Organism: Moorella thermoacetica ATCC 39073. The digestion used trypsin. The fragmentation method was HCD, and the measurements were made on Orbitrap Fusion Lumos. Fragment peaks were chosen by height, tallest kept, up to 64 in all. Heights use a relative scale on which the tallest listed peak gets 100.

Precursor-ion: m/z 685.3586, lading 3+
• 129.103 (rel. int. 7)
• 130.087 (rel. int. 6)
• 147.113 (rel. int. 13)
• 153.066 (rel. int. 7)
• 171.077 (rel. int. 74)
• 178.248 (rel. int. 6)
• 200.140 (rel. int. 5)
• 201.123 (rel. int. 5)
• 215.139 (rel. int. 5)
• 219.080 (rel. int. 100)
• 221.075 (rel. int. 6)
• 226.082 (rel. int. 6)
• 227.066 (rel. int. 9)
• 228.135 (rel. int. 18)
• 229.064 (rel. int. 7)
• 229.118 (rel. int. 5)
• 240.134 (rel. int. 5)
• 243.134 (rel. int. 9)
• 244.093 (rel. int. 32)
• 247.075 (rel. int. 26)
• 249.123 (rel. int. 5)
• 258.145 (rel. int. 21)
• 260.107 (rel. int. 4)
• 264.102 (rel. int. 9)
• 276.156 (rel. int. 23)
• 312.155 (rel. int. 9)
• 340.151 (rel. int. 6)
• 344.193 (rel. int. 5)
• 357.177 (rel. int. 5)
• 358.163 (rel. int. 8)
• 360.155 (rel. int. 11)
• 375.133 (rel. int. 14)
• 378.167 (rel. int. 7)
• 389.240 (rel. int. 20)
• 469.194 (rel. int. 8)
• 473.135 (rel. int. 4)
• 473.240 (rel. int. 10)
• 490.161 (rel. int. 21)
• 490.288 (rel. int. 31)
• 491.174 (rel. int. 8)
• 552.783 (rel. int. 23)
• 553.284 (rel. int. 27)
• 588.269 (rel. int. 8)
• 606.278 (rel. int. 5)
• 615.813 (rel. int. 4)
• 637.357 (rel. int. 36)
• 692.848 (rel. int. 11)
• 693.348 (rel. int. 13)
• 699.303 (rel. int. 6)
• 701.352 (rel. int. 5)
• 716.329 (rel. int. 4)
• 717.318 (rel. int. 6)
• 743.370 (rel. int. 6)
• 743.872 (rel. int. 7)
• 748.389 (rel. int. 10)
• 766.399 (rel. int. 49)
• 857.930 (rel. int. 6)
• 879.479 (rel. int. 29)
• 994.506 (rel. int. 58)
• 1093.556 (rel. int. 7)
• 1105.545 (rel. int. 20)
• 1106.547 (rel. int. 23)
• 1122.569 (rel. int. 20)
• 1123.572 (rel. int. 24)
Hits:
- INIIDTPGHVDFTVEVER | 0.90
Precursor error: +2.9 ppm; Precursor neutral mass: 2053.054 Da
Assignments: [(200.140, "a2"), (228.135, "b2"), (615.813, "y10^2+"), (692.848, "y12^2+"), (693.348, "y12^2+ 13C"), (743.370, "y13^2+"), (743.872, "y13^2+ 13C"), (1093.556, "y9")]
Further peaks fit a co-eluting peptide: DMQDIEFTIEK, 2+, precursor 684.82. Ions: y1 147.113, b2 247.075, y2 276.156, b3 375.133, y3 389.240, b4 490.161, y4 490.288, y5 637.357, y6 766.399, y7 879.479, y8 994.506, y9 1122.569